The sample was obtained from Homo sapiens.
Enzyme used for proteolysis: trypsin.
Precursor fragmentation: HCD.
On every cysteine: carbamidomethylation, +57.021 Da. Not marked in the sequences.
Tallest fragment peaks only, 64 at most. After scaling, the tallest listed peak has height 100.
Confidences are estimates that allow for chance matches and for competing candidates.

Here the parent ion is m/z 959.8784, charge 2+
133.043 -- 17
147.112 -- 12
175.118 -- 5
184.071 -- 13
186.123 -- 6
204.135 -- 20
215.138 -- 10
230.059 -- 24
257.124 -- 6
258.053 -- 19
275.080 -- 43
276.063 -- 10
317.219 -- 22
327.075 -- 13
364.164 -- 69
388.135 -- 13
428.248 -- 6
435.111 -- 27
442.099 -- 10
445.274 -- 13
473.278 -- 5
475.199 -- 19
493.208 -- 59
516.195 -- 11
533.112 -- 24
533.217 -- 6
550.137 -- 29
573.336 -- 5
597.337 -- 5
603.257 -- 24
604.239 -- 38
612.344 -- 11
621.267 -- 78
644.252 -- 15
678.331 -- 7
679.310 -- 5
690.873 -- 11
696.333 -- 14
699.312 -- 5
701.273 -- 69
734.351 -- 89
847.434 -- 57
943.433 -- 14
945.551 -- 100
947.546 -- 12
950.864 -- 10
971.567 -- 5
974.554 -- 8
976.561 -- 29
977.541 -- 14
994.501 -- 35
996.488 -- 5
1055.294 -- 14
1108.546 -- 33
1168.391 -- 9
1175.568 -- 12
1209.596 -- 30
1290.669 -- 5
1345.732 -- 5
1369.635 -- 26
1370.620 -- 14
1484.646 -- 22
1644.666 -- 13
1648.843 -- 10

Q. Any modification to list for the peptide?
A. None to report.

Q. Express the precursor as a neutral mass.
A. The value is 1917.742 Da, the product of (m/z − 1.00728) and 2.

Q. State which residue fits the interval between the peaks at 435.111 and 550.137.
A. The observed gap, 115.026, agrees with the residue mass of aspartate (D), 115.027.

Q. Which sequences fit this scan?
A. CNCDCTNFLLQECGK
Posterior probability: 99%

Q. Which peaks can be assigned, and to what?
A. 734.35 is y6, 621.27 is y5, 364.16 is y3, 493.21 is y4, 847.43 is y7, 275.08 is b2, 604.24 is y5-NH3, 994.50 is y8, 1108.55 is y9, 1209.60 is y10, 550.14 is b4, 435.11 is b3, 1369.64 is y11, 533.11 is b4-NH3, 603.26 is y5-H2O, 1484.65 is y12, 204.14 is y2, 258.05 is b2-NH3, 475.20 is y4-H2O, 133.04 is a1, 1055.29 is b8-NH3, 1644.67 is y13, 147.11 is y1, 276.06 is int. CD, 1168.39 is b9-NH3, 186.12 is y2-H2O

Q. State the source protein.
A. Mediator of RNA polymerase II transcription subunit 24 (MED24, O75448), residues 355 to 369.